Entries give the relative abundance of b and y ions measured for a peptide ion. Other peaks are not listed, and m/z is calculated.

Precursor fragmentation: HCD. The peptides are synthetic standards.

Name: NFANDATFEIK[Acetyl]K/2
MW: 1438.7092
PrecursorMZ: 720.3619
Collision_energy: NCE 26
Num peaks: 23
147.113 11 y1
262.119 66 b2
317.218 26 y2
333.156 40 b3
430.302 16 y3
447.199 5 b4
554.288 1 y9^2
559.345 15 y4
562.226 6 b5
589.806 3 y10^2
633.263 3 b6
663.340 6 y11^2
706.413 26 y5
734.310 2 b7
807.461 38 y6
878.498 32 y7
993.525 33 y8
1010.421 2 b9
1107.568 76 y9
1123.505 2 b10
1178.605 100 y10
1293.611 2 b11
1325.674 1 y11

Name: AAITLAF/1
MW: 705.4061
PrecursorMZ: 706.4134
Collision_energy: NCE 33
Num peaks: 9
143.081 6 b2
166.086 8 y1
237.123 27 y2
256.166 36 b3
350.207 5 y3
357.213 100 b4
451.255 3 y4
470.297 23 b5
541.334 8 b6

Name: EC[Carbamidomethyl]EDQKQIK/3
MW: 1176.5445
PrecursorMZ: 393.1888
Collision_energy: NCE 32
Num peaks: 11
147.113 100 y1
260.197 25 y2
290.081 13 b2
322.708 11 y5^2
380.222 17 y6^2
388.255 18 y3
444.743 11 y7^2
516.350 21 y4
524.758 4 y8^2
644.409 5 y5
759.436 6 y6

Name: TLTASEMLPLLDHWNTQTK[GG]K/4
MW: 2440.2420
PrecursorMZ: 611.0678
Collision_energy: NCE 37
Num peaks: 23
147.113 18 y1
215.139 32 b2
316.187 9 b3
387.224 6 b4
389.251 27 y2
490.298 26 y3
532.283 7 y12^3
578.797 20 y8^2
603.298 16 b6
618.357 10 y4
636.310 13 y9^2
692.852 33 y10^2
719.405 19 y5
734.339 6 b7
749.394 25 y11^2
797.920 100 y12^2
833.448 25 y6
854.462 12 y13^2
1019.527 27 y7
1156.586 18 y8
1271.613 12 y9
1384.697 6 y10
1594.834 5 y12

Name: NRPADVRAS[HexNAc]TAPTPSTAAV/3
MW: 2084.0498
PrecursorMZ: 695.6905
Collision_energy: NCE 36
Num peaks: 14
118.086 24 y1
189.123 45 y2
260.160 2 y3
271.151 28 b2
545.293 7 y6
554.268 100 b5
653.337 2 b6
671.839 6 b11^2
770.889 68 b13^2
862.932 18 b15^2
913.456 38 b16^2
948.974 40 b17^2
984.493 15 b18^2
1276.627 1 y12

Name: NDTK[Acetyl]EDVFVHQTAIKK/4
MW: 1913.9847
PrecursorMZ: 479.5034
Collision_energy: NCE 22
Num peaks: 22
147.113 6 y1
230.077 10 b2
315.640 4 b5^2
331.125 1 b3
357.882 13 y9^3
373.154 10 b6^2
390.905 10 y10^3
413.251 10 y7^2
429.247 1 y11^3
462.785 32 y8^2
472.261 3 y12^3
501.230 8 b4
528.963 9 y13^3
536.319 100 y9^2
562.646 31 y14^3
585.853 25 y10^2
600.988 8 y15^3
630.273 5 b5
643.367 25 y11^2
707.888 13 y12^2
745.300 25 b6
844.368 6 b7

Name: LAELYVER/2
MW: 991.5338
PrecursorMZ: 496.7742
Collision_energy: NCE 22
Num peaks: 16
175.119 6 y1
185.128 94 b2
283.650 6 y4^2
304.162 21 y2
314.171 59 b3
340.192 1 y5^2
403.230 36 y3
404.714 13 y6^2
427.255 22 b4
440.232 5 y7^2
566.293 90 y4
590.318 6 b5
679.377 55 y5
689.387 2 b6
808.420 100 y6
879.457 32 y7

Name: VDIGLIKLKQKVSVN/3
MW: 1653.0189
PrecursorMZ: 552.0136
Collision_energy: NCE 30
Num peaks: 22
133.061 17 y1
215.103 48 b2
232.129 3 y2
319.161 3 y3
328.187 4 b3
385.208 3 b4
418.230 2 y4
458.285 2 y8^2
498.292 2 b5
522.332 8 y9^2
578.874 14 y10^2
618.906 4 b11^2
635.416 12 y11^2
663.927 100 y12^2
674.383 6 y6
711.956 26 b13^2
720.469 72 y13^2
761.490 5 b14^2
777.983 65 y14^2
802.478 5 y7
915.562 4 y8
1043.657 3 y9

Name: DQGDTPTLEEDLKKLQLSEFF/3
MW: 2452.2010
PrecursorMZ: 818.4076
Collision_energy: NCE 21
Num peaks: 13
166.086 7 y1
244.093 49 b2
301.114 7 b3
313.155 4 y2
416.141 7 b4
517.189 8 b5
920.491 1 y15^2
969.017 37 y16^2
1019.541 21 y17^2
1071.034 1 b19^2
1077.054 12 y18^2
1105.565 100 y19^2
1144.568 3 b20^2

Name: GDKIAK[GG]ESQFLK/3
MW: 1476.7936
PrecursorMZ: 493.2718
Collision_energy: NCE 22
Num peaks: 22
147.113 44 y1
173.056 9 b2
260.197 14 y2
301.151 7 b3
364.208 46 b6^2
407.265 19 y3
414.235 32 b4
428.730 32 b7^2
472.246 18 b8^2
485.272 65 b5
497.272 79 y7^2
532.790 53 y8^2
535.324 30 y4
589.332 16 y9^2
609.809 19 b10^2
622.356 100 y5
653.380 44 y10^2
666.351 33 b11^2
710.893 21 y11^2
727.410 9 b6
751.398 100 y6
856.452 9 b7

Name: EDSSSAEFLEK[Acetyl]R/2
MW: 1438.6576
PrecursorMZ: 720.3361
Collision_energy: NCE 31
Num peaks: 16
175.119 18 y1
245.077 20 b2
332.109 8 b3
345.224 32 y2
419.141 1 b4
474.267 42 y3
577.210 4 b6
587.351 49 y4
706.253 3 b7
734.420 100 y5
863.462 89 y6
934.499 76 y7
1021.531 67 y8
1108.563 34 y9
1195.595 23 y10
1310.622 1 y11

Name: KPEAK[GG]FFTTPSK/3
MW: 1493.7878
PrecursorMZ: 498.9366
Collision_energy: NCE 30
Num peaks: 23
147.113 12 y1
226.155 12 b2
234.145 14 y2
267.150 9 y5^2
331.198 100 y3
334.690 8 b5^2
340.684 4 y6^2
355.198 9 b3
408.224 10 b6^2
426.235 15 b4
432.245 34 y4
481.758 4 b7^2
532.282 4 b8^2
533.293 74 y5
535.287 5 y8^2
668.373 21 b5
674.848 3 b11^2
680.361 61 y6
683.854 15 y11^2
815.441 17 b6
827.430 31 y7
962.509 2 b7
1164.605 2 b9

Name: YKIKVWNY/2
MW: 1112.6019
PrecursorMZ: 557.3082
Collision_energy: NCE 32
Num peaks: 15
182.081 63 y1
292.166 51 b2
296.124 26 y2
405.250 31 b3
466.771 10 b7^2
475.777 30 y7^2
482.203 17 y3
533.345 9 b4
581.272 6 y4
632.413 20 b5
709.367 40 y5
818.492 18 b6
822.451 100 y6
932.535 18 b7
950.546 21 y7